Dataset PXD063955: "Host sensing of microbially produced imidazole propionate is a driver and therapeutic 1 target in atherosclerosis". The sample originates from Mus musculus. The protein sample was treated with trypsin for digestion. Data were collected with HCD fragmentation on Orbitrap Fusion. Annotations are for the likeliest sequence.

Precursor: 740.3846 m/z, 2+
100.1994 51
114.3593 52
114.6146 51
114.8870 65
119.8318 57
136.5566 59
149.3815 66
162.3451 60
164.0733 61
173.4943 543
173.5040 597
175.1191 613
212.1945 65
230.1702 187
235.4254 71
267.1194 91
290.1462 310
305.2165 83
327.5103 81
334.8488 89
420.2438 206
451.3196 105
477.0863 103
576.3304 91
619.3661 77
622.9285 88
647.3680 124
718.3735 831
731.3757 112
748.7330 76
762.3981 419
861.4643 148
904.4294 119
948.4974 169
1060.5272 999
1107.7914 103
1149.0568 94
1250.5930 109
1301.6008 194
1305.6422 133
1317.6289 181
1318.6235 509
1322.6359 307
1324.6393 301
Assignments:
y1 +R 175.1191
y2 +D 290.1462
y6 718.3735
y8 +AN(deam) 904.4294
y10 +GV 1060.5272
b1 +(tmtpro)-D 420.2438
b3 +GV 576.3304
b4 +A 647.3680
b5 +N(deam) 762.3981
b6 +V 861.4643
b7 +S 948.4974
b10 +IED 1305.6422
precursor-H2O²⁺ 731.3757
tag ion 305.2165
Putative IDs:
1) (tmtpro)-DGVAN(deam)VSIEDR | 99%
Elemental formula: C55[13C]7H103N15[15N]2O24 | Error: +0.6 ppm | Explained intensity: 49% | Source protein: Superoxide dismutase [Cu-Zn] (Sod1, P08228) | Position in protein: 93-103 | Organism: Mus musculus | Observed mass: 1478.755 Da | Stretches of unproven order: G2-V3, I8-E9